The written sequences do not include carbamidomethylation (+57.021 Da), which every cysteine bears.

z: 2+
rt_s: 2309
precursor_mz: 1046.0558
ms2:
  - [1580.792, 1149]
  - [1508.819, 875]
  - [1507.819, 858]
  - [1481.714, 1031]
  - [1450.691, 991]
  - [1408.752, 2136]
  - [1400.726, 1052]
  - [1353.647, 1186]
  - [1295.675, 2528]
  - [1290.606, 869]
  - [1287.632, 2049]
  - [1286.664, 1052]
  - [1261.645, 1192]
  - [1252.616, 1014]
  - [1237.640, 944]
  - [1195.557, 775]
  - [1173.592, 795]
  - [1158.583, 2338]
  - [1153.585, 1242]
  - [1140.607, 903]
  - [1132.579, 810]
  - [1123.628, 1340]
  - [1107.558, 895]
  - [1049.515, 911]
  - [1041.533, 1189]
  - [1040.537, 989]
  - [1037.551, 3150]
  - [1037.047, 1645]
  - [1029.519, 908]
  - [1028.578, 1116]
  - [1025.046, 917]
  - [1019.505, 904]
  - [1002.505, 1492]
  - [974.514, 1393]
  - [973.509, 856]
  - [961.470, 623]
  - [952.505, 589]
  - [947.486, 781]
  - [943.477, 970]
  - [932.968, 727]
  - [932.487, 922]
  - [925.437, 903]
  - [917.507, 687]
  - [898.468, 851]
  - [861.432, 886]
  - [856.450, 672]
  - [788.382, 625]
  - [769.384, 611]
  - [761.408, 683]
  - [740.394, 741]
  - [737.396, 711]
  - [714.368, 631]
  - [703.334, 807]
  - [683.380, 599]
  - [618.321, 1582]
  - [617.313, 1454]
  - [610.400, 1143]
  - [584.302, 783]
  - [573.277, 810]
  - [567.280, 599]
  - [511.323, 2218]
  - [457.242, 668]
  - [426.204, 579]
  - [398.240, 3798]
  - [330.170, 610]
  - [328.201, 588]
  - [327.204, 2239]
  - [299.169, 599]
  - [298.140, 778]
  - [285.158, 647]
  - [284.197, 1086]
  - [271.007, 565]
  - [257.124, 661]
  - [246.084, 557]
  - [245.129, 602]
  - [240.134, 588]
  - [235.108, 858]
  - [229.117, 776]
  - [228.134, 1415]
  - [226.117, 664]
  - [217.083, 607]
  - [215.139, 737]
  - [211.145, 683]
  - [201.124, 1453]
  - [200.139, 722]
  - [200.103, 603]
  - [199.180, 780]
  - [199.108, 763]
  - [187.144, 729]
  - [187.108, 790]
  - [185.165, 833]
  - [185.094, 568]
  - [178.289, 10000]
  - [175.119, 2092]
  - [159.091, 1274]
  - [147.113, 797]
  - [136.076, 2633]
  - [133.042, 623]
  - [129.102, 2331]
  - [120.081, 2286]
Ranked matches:
  [+43.0058]-ALVALVQTVVEHTNPWDR - fairly confident, 90%
Modified residues: carbamylation on the N-terminus
Elemental formula: C93H147N27O28
Calculated mass: 2090.0909 Da
Mass error: +2.9 ppm
Share of listed intensity explained: 25%
Protein match: Tudor domain-containing protein 7 (Tdrd7, Q8K1H1)
Protein positions: 1036-1053
Neutral mass: 2090.097 Da
Fragment matches: 159.091 imm. W, 175.119 y1, 200.139 a2, 228.134 b2, 284.197 int LVA, 327.204 b3, 398.240 b4, 511.323 b5, 573.277 y4, 610.400 b6, 788.382 y6, 925.437 y7, 932.487 y16 2+, 1037.047 p-H2O 2+, 1037.551 p-NH3 2+, 1252.616 y10, 1353.647 y11, 1481.714 y12, 1580.792 y13

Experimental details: The biological material was derived from Mus musculus. The sample: material: chromatoid body from testis; genotype: Smg6 germ-cell conditional knockout (Ngn3-Cre); extract: DDX4 immunoprecipitation (chromatoid body isolation). Enzyme used for proteolysis: trypsin. Peptides were fragmented with HCD and the spectra were recorded on LTQ Orbitrap Elite.